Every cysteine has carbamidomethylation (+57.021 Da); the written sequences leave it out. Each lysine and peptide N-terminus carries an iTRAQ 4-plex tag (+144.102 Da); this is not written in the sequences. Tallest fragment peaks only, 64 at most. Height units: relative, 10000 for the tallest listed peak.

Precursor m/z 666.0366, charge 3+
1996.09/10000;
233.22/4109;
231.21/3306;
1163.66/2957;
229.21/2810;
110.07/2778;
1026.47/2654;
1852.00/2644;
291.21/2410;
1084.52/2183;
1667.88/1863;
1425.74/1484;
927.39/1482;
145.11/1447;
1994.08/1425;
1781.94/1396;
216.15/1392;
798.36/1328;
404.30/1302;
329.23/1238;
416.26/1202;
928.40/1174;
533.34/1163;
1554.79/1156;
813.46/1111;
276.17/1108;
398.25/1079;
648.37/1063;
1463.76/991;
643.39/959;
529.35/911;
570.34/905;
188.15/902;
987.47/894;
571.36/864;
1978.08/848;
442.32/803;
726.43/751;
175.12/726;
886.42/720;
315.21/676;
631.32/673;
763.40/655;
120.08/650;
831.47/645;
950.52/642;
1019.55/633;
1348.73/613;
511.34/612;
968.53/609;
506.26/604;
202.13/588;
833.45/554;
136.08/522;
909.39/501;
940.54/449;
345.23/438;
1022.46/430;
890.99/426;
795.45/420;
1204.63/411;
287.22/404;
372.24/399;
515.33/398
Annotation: y1 +K 291.21 | y2 +L 404.30 | y3 +E 533.34 | y4 +D 648.37 | y5 +D 763.40 | y7 +KQ 1163.66 | y9 +FD 1425.74 | y10 +E 1554.79 | y11 +L 1667.88 | y12^2+ +L 890.99 | b1 +A 216.15 | b2 +L 329.23 | b3 +L 442.32 | b4 +E 571.36 | b6 +FD 833.45 | b9 +KQD 1348.73 | b10 +D 1463.76 | y3-H2O 515.33 | a1 188.15 | precursor 1996.09 | int(DKQD) 631.32 | Imm-F 120.08 | cleaved tag 145.11
Leading candidate: ALLEFDKQDDELK
Confidence: secure
Mods: only the fixed ones | Precursor mass error: -0.5 ppm | Bonds covered: 10 of 12 | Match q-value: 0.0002 | Precursor neutral mass: 1995.088 Da | Residues the ladder does not order: F5-D6, K7-Q8
Probably co-isolated: GITINTSHVEYETETR, charge 3, m/z 665.34; its peaks: y1 175.12 | y2 276.17 | b2 315.21 | b3 416.26 | y4 506.26 | b4 529.35 | b5 643.39 | y6 798.36 | b7 831.47 | b8 968.53 | y8 1026.47

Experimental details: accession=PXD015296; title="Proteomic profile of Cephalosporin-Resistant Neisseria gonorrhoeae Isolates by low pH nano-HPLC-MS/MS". Sample origin: Neisseria gonorrhoeae. Experimental condition: material: cells; medium: GC agar; time: 20 h growth; extract: whole-cell lysate, tryptic peptides; itraq channels: reference strain ATCC 49226 (114) and three cephalosporin-resistant clinical isolates (115, 116, 117). The digesting enzyme was trypsin. These spectra were measured on Q Exactive.